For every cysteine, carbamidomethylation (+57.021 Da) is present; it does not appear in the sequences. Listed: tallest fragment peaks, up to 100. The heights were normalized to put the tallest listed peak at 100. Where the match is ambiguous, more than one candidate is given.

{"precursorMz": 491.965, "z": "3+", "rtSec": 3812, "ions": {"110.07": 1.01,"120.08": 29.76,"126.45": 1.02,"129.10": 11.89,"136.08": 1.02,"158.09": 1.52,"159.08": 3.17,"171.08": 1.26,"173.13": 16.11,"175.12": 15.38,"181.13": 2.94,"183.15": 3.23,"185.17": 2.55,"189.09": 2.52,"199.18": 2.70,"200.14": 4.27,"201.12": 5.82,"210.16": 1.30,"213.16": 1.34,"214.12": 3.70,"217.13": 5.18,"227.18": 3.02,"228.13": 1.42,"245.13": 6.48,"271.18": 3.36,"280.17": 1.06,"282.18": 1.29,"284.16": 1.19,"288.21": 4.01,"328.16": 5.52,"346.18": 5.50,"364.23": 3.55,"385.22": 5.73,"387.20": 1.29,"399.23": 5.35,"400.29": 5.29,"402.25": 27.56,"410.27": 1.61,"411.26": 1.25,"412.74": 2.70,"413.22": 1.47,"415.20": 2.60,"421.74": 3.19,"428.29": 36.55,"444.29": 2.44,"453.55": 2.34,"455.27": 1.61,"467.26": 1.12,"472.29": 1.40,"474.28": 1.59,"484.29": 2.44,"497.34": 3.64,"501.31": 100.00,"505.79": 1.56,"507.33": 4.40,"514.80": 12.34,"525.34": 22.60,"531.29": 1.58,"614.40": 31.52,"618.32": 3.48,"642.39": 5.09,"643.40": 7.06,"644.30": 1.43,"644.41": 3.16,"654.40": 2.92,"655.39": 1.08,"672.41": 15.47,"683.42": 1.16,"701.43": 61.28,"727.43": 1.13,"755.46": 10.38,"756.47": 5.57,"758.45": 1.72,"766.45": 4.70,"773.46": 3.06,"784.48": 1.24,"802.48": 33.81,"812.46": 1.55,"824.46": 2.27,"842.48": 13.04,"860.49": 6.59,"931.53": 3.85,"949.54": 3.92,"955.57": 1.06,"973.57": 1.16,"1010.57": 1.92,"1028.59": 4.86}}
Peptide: KVSIPFTSIVNIR
Assignment confidence: 99%
Calculated mass: 1472.8715 Da | Bonds covered: 9 of 12 | Organism: Sordaria macrospora
What each peak is: immonium F = 120.08, y1-NH3 = 158.09, int TS-H2O = 171.08, int SI-CO = 173.13, y1 = 175.12, int IV-CO = 185.17, int TS = 189.09, int NI-CO = 200.14, int SI = 201.12, b2-H2O = 210.16, int IV = 213.16, int VN = 214.12, int PF-CO = 217.13, int NI = 228.13, int PF = 245.13, y2-NH3 = 271.18, y2 = 288.21, int PFT-H2O = 328.16, int PFT = 346.18, y3-NH3 = 385.22, a4 = 400.29, y3 = 402.25, b4-H2O = 410.27, b4-NH3 = 411.26, b8-H2O(2+) = 421.74, b4 = 428.29, y4-NH3 = 484.29, a5 = 497.34, y4 = 501.31, b5-H2O = 507.33, y9-H2O(2+) = 514.80, b5 = 525.34, y5 = 614.40, a6 = 644.41, b6-H2O = 654.40, b6-NH3 = 655.39, b6 = 672.41, y6-H2O = 683.42, y6 = 701.43, b7-H2O = 755.46, b7 = 773.46, y7-H2O = 784.48, y7 = 802.48, b8-H2O = 842.48, b8 = 860.49, y8-H2O = 931.53, y8 = 949.54, b9-H2O = 955.57, b9 = 973.57, y9-H2O = 1028.59

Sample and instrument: Sample species: Sordaria macrospora. Sample details: strain: R19027 (wild type); genotype: wild type; genome: PRJNA391581; material: mycelium; time: 7 days; medium: BMM liquid medium; method: trypsin digestion, pH 8. Digestion of the proteins employed trypsin.